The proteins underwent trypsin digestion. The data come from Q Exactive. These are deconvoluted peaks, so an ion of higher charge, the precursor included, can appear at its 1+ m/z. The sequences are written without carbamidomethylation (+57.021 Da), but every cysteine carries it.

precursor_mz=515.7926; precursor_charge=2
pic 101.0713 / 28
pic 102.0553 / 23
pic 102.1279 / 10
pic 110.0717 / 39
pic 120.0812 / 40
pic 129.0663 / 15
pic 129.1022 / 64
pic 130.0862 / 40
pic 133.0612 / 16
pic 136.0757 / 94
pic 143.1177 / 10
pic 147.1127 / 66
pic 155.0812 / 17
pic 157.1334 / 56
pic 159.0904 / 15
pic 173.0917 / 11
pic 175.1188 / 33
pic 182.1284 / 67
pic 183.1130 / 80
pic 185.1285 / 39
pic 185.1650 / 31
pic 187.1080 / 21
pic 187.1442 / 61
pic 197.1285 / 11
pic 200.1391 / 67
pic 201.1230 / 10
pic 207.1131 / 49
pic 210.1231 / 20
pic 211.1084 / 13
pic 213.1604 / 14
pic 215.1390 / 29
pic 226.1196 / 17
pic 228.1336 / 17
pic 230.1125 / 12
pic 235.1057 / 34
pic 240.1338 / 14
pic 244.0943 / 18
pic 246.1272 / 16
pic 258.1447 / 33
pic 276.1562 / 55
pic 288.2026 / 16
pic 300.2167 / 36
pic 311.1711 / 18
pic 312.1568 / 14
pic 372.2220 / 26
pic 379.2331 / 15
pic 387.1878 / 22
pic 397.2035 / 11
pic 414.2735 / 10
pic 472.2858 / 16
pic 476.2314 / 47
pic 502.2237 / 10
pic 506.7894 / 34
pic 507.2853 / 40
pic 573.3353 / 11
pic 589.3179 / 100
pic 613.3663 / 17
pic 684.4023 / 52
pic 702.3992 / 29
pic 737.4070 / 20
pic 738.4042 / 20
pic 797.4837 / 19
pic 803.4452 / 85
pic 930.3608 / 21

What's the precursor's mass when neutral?
Multiplying (m/z − 1.00728) by 2 gives a neutral mass of 1029.571 Da.

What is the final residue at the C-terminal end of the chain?
Lysine, symbol K.

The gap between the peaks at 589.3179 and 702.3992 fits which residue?
Gap: 113.0813 | Match: leucine or isoleucine (L/I) | Residue mass: 113.0841

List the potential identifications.
QVTILAEEK
Confidence: almost certain

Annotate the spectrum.
589.3179: y(5), 803.4452: y(7), 183.1130: int. VT-18, 200.1391: a(2), 147.1127: y(1), 129.1022: y(1)-18, 187.1442: int. TI-28, 157.1334: int. LA-28, 276.1562: y(2), 684.4023: y(6)-18, 476.2314: y(4), 507.2853: precursor-17(2+), 130.0862: y(1)-17, 185.1285: int. LA, 506.7894: precursor-18(2+), 258.1447: y(2)-18, 702.3992: y(6), 215.1390: int. TI, 101.0713: a(1), 102.0553: E immonium, 387.1878: y(3)-18, 738.4042: b(7)-17, 737.4070: b(7)-18, 210.1231: b(2)-18, 311.1711: b(3)-18, 228.1336: b(2), 312.1568: b(3)-17, 211.1084: b(2)-17, 197.1285: int. TI-18, 201.1230: int. VT

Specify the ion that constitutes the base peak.
Ion: y(5). m/z: 589.3179. Corresponds to the last 5 residues (LAEEK), charge 1+.